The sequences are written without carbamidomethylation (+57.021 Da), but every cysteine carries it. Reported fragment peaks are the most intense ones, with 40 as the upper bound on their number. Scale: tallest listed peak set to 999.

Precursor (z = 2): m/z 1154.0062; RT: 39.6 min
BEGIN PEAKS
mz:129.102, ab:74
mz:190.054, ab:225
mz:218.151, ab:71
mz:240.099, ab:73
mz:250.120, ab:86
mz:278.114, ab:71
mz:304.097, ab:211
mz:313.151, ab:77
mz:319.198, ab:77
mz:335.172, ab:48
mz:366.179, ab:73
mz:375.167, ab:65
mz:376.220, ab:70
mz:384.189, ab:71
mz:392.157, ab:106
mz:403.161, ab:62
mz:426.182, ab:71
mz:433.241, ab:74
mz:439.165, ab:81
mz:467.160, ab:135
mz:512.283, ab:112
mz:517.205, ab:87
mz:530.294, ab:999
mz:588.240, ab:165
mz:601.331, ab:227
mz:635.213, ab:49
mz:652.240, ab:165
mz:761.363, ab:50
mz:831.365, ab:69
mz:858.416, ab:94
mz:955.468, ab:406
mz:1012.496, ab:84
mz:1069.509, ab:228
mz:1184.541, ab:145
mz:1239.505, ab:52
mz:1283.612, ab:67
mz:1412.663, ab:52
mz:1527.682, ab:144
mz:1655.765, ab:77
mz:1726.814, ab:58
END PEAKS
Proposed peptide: (ac)-M(ox)NYNAKDEVDGGPPCAPGGTAK (near certain, 99%)
Modified residues: acetylation on the N-terminus and oxidation on M1
Calculated monoisotopic mass: 2305.9943 Da
Precursor error: +1.5 ppm
Bond coverage: 19 of 21
Source protein: Cell cycle control protein 50A (TMEM30A, Q9NV96)
Protein positions: 3-24
Order taken from the database: D7-E8, A21-K22
Peak assignments: 129.102 = y1-H2O, 190.054 = b1, 218.151 = y2, 240.099 = b2-CH4SO, 250.120 = int. NY-CO, 278.114 = int. NY, 304.097 = b2, 313.151 = int. PGGT, 319.198 = y3, 376.220 = y4, 384.189 = int. PGGTA, 392.157 = int. NYN, 403.161 = b3-CH4SO, 426.182 = int. PPCA, 433.241 = y5, 439.165 = a3, 467.160 = b3, 512.283 = y6-H2O, 517.205 = b4-CH4SO, 530.294 = y6, 588.240 = b5-CH4SO, 601.331 = y7, 635.213 = b5-NH3, 652.240 = b5, 761.363 = y8, 831.365 = b7-CH4SO, 858.416 = y9, 955.468 = y10, 1012.496 = y11, 1069.509 = y12, 1184.541 = y13, 1283.612 = y14, 1527.682 = y16, 1655.765 = y17, 1726.814 = y18

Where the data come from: Sampled organism(s): Homo sapiens. Fragmentation = HCD.